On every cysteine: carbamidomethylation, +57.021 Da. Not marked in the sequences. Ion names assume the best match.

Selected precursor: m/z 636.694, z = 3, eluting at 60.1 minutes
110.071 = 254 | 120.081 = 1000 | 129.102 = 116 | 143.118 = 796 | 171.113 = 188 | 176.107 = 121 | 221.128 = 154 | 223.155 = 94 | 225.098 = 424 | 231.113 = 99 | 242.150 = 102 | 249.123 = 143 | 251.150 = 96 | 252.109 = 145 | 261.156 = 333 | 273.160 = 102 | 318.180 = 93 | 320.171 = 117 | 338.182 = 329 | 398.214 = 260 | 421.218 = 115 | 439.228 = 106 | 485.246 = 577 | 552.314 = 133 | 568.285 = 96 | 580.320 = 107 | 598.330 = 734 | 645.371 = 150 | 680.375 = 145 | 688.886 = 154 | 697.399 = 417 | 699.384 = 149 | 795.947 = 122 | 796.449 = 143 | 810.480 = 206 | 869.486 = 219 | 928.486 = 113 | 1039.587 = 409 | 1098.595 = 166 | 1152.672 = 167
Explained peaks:
  120.081 imm F
  143.118 a2
  598.330 y5
  485.246 y4
  225.098 SH internal
  697.399 y6
  1039.587 y9
  261.156 y2
  338.182 LSH internal
  398.214 y3
  110.071 imm H
  869.486 b8
  810.480 y7
  171.113 b2
  1152.672 y10
  1098.595 b10
  221.128 FT-CO internal
  688.886 y12++
  645.371 y11++
  252.109 HN internal
  680.375 y6-NH3
  249.123 FT internal
  796.449 y14++ M+1
  795.947 y14++
  320.171 LSH-H2O internal
  129.102 y1-H2O
  580.320 y5-H2O
  439.228 TLSH internal
  242.150 QL internal
  231.113 FT-H2O internal
  251.150 HI internal
  223.155 HI-CO internal
  318.180 b3
Peptide matches:
- GLFTLSHITQLVLSHNK, probability 99%
Mods: none; Formula: C87H142N24O24; Share of listed intensity explained: 91%; Protein match: Ras suppressor protein 1 (RSU1, Q15404); Neutral mass: 1907.060 Da; Order taken from the database: G1-L2, T4-L5, T9-Q10, N16-K17

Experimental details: Sample origin: Homo sapiens. Fragmentation mode: HCD.